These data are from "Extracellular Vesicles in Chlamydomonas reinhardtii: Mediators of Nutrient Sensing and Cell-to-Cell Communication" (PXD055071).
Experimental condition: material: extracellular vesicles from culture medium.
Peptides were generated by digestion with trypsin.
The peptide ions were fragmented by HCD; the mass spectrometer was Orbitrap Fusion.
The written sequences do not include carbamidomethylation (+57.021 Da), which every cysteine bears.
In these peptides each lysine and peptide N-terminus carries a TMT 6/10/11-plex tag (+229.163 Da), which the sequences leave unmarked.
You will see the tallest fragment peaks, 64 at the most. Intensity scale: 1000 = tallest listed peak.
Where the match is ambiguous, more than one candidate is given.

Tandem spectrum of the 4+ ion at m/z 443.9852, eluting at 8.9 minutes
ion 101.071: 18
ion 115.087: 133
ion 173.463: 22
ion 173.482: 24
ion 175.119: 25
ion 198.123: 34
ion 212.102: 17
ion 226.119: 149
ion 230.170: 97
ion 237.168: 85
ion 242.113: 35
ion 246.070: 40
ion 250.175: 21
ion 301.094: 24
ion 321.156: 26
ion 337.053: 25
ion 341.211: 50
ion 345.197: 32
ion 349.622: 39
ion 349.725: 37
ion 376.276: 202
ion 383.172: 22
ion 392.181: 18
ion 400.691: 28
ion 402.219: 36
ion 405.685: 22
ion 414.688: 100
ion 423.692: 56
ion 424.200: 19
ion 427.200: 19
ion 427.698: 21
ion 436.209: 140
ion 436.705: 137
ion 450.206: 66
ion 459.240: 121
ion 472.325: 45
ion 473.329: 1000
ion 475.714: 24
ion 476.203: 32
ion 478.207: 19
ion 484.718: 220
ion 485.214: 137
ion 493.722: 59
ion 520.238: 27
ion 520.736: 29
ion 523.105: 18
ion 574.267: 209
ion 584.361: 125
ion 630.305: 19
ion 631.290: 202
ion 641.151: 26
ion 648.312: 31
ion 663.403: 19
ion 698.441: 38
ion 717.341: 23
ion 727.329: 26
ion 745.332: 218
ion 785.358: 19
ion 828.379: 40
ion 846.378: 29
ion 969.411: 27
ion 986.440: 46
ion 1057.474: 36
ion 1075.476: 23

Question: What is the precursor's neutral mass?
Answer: 1771.912 Da, found by subtracting 1.00728 from the m/z and multiplying the difference by 4.

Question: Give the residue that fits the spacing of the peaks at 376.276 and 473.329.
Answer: Spacing 97.053 -> proline (P), residue mass 97.053.

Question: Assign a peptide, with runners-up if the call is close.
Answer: DGGDGNTASAPQPK
Confidence: 0.99
Other candidates: n/a

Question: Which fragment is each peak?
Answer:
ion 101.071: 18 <immonium Q>
ion 115.087: 133 <unassigned>
ion 173.463: 22 <unassigned>
ion 173.482: 24 <unassigned>
ion 175.119: 25 <unassigned>
ion 198.123: 34 <internal PQ-28>
ion 212.102: 17 <unassigned>
ion 226.119: 149 <internal PQ>
ion 230.170: 97 <whole tag>
ion 237.168: 85 <y2^2+>
ion 242.113: 35 <unassigned>
ion 246.070: 40 <unassigned>
ion 250.175: 21 <unassigned>
ion 301.094: 24 <unassigned>
ion 321.156: 26 <unassigned>
ion 337.053: 25 <unassigned>
ion 341.211: 50 <y4-17^2+>
ion 345.197: 32 <b1>
ion 349.622: 39 <unassigned>
ion 349.725: 37 <y4^2+>
ion 376.276: 202 <y1>
ion 383.172: 22 <unassigned>
ion 392.181: 18 <unassigned>
ion 400.691: 28 <unassigned>
ion 402.219: 36 <b2>
ion 405.685: 22 <unassigned>
ion 414.688: 100 <unassigned>
ion 423.692: 56 <unassigned>
ion 424.200: 19 <unassigned>
ion 427.200: 19 <unassigned>
ion 427.698: 21 <unassigned>
ion 436.209: 140 <unassigned>
ion 436.705: 137 <unassigned>
ion 450.206: 66 <unassigned>
ion 459.240: 121 <b3>
ion 472.325: 45 <unassigned>
ion 473.329: 1000 <y2>
ion 475.714: 24 <unassigned>
ion 476.203: 32 <unassigned>
ion 478.207: 19 <unassigned>
ion 484.718: 220 <unassigned>
ion 485.214: 137 <unassigned>
ion 493.722: 59 <unassigned>
ion 520.238: 27 <unassigned>
ion 520.736: 29 <unassigned>
ion 523.105: 18 <unassigned>
ion 574.267: 209 <b4>
ion 584.361: 125 <y3-17>
ion 630.305: 19 <unassigned>
ion 631.290: 202 <b5>
ion 641.151: 26 <unassigned>
ion 648.312: 31 <unassigned>
ion 663.403: 19 <unassigned>
ion 698.441: 38 <y4>
ion 717.341: 23 <a6>
ion 727.329: 26 <unassigned>
ion 745.332: 218 <b6>
ion 785.358: 19 <unassigned>
ion 828.379: 40 <unassigned>
ion 846.378: 29 <b7>
ion 969.411: 27 <unassigned>
ion 986.440: 46 <b9-18>
ion 1057.474: 36 <b10-18>
ion 1075.476: 23 <unassigned>

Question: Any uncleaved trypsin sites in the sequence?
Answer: None were missed.

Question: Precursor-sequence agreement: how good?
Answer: We calculate m/z 443.9849, so the error is +0.6 ppm.

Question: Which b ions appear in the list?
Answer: b1, b2, b3, b4, b5, b6 and b7.

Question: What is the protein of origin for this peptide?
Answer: Fungal lipase-type domain-containing protein (CHLRE_09g390615v5, A0A2K3DE56), residues 11 to 24.